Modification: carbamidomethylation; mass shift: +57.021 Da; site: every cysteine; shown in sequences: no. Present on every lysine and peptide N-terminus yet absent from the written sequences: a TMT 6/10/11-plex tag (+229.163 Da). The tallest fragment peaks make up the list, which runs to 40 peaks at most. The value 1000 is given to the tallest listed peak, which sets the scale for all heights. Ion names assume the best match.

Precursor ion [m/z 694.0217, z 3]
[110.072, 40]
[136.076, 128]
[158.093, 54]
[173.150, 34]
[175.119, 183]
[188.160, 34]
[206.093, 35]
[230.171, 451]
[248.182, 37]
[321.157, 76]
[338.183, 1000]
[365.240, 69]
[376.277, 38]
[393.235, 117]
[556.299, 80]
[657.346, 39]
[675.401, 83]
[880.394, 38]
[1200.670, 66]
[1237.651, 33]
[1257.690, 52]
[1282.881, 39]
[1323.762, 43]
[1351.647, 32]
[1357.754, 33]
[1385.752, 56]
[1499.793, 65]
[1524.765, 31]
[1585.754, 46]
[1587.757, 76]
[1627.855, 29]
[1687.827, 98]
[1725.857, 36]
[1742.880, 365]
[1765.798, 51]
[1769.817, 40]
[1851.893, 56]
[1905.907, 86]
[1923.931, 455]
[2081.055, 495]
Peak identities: y1 +R (175.119) | y2 +Y (338.183) | y7 (880.394) | y8 +K (1237.651) | y11 +TGE (1524.765) | y12 +Y (1687.827) | b1 +Y (393.235) | b2 +Y (556.299) | b3 +T (657.346) | b6 +GEK (1200.670) | b7 +G (1257.690) | b8 +Q (1385.752) | b9 +N (1499.793) | b10 +Q (1627.855) | b11 +D (1742.880) | y1-NH3 (158.093) | y2-NH3 (321.157) | b11-NH3 (1725.857) | a1 (365.240) | a8 (1357.754) | immonium Y (136.076) | cleaved tag (230.171)
Ranked matches:
1) YYTGEKGQNQDYR (confidence 0.99)
Calculated monoisotopic mass: 2079.0427 Da; Explained intensity: 64%; Taxon: Homo sapiens; Precursor neutral mass: 2079.043 Da; Peptide ends: one end was not made by the enzyme; Order taken from the database: G4-E5

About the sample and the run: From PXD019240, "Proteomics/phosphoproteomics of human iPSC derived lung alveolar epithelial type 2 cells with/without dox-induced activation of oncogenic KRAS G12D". The sample was obtained from Homo sapiens. Conditions of this sample: strain: iPSC line with NKX2-1 GFP and SFTPC tdTomato reporters; material: iPSC-derived alveolar epithelial type 2 cells; genotype: doxycycline-inducible KRAS G12D in AAVS1; extract: whole proteome; tmt mix: doxycycline vs vehicle. Proteolytic enzyme: trypsin. Spectra from Q Exactive HF-X. Peaks come from MaxQuant's processed lists, in which most multiply charged fragments are given as 1+.